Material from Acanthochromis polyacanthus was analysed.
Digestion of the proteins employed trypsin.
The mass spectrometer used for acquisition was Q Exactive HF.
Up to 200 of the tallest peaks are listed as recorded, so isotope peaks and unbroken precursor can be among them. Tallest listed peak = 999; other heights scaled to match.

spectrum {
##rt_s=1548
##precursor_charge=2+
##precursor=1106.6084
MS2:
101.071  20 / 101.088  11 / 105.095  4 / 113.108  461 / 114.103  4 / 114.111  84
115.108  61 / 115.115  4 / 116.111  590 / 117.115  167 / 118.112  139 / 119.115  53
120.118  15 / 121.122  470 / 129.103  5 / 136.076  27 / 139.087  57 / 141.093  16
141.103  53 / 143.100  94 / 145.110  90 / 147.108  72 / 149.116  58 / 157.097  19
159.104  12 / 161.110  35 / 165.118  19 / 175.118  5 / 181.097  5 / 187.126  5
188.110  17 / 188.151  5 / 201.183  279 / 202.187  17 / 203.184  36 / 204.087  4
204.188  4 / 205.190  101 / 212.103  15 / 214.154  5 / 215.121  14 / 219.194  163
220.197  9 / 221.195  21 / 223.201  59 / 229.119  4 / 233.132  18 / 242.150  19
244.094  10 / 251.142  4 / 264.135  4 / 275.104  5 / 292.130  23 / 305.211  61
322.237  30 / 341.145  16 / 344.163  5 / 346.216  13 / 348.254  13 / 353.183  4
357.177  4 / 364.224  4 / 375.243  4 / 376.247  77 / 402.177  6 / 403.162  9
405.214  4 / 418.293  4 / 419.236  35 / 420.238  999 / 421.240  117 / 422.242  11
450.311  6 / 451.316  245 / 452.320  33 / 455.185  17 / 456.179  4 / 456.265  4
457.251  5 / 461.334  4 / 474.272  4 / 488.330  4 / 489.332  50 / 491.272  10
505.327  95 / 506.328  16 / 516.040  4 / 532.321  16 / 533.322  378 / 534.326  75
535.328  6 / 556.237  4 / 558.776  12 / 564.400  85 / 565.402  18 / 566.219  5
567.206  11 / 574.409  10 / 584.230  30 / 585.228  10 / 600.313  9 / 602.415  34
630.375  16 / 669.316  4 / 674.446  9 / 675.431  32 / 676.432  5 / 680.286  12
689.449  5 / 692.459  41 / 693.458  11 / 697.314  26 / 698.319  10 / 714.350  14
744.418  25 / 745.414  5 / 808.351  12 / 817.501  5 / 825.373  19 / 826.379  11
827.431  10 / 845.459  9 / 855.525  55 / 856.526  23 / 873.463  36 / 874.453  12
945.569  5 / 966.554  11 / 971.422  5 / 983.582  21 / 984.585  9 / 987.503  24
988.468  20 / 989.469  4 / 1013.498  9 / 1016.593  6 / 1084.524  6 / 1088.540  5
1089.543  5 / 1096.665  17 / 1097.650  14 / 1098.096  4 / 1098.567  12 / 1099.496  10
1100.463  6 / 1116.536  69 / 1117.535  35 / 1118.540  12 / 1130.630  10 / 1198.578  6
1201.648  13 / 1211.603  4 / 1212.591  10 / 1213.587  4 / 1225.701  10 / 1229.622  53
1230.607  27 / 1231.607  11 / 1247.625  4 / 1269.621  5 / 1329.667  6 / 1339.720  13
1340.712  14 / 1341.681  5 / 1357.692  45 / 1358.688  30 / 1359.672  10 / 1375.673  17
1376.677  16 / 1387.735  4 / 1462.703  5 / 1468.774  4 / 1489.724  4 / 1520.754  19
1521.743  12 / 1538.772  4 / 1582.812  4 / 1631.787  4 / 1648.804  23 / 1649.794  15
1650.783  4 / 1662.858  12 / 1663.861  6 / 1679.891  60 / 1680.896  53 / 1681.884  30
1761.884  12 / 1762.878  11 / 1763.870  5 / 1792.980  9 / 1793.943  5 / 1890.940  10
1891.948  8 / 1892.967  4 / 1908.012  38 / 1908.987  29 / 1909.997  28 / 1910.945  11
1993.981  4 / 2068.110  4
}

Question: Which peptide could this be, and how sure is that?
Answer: (itraq8)-DIPNENELQYQIK(itraq8)
Est. probability: 99%

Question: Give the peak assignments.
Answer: b(1) at 420.238 | reporter at 116.111 | reporter at 121.122 | reporter at 113.108 | b(2) at 533.322 | y(1) at 451.316 | reporter at 117.115 | reporter at 118.112 | b(1) M+1 at 421.240 | a(2) at 505.327 | y(2) at 564.400 | reporter at 114.111 | b(2) M+1 at 534.326 | b(7) at 1116.536 | cleaved tag at 305.211 | reporter at 115.108 | y(11) at 1679.891 | y(4) at 855.525 | y(11) M+1 at 1680.896 | b(8) at 1229.622 | reporter at 119.115 | b(9) at 1357.692 | y(3) at 692.459 | b(5) at 873.463 | b(7) M+1 at 1117.535 | y(1) M+1 at 452.320 | y(3)-NH3 at 675.431 | b(9) M+1 at 1358.688 | internal-PNENE at 584.230 | imm(Y) at 136.076 | internal-PNENEL at 697.314 | b(4) at 744.418 | b(6) at 987.503 | b(11) at 1648.804 | y(4) M+1 at 856.526 | internal-QY at 292.130 | y(5) at 983.582 | imm(Q) at 101.071 | internal-LQ at 242.150 | b(10) at 1520.754 | y(2) M+1 at 565.402 | y(6) at 1096.665 | internal-PNEN at 455.185 | a(2) M+1 at 506.328 | internal-PNE at 341.145 | b(3) at 630.375 | b(11) M+1 at 1649.794 | internal-PN at 212.103 | reporter at 120.118 | b(12) at 1761.884 | y(11)-NH3 at 1662.858 | b(7) M+2 at 1118.540 | y(3) M+1 at 693.458 | y(5)-NH3 at 966.554 | b(12) M+1 at 1762.878 | b(1) M+2 at 422.242 | b(8)-NH3 at 1212.591 | internal-PNENEL M+1 at 698.319 | y(7) at 1225.701 | internal-NE at 244.094 | internal-PNENE M+1 at 585.228 | y(5) M+1 at 984.585 | y(12) at 1792.980 | y(3)-H2O at 674.446 | a(5) at 845.459 | y(11)-NH3 M+1 at 1663.861 | b(2) M+2 at 535.328 | y(3)-NH3 M+1 at 676.432 | internal-LQ-CO at 214.154 | b(12) M+2 at 1763.870 | precursor-NH3 2+ at 1098.096 | internal-NEL at 357.177 | reporter at 114.103 | b(8)-NH3 M+1 at 1213.587 | internal-LQY at 405.214 | y(10) at 1582.812 | reporter at 115.115 | b(11)-NH3 at 1631.787 | internal-QY-CO at 264.135 | b(8)-H2O at 1211.603 | y(9) at 1468.774

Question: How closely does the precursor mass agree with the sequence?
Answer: Error +1.2 ppm vs. calculated m/z 1106.6071.

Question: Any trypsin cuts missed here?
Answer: No.

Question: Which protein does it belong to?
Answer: AP complex subunit beta (A0A3Q1GQT5), residues 859 to 871; it is shared, with other genes numbering 1.

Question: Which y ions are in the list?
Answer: y1, y2, y3, y4, y5, y6, y7, y9, y10, y11 and y12.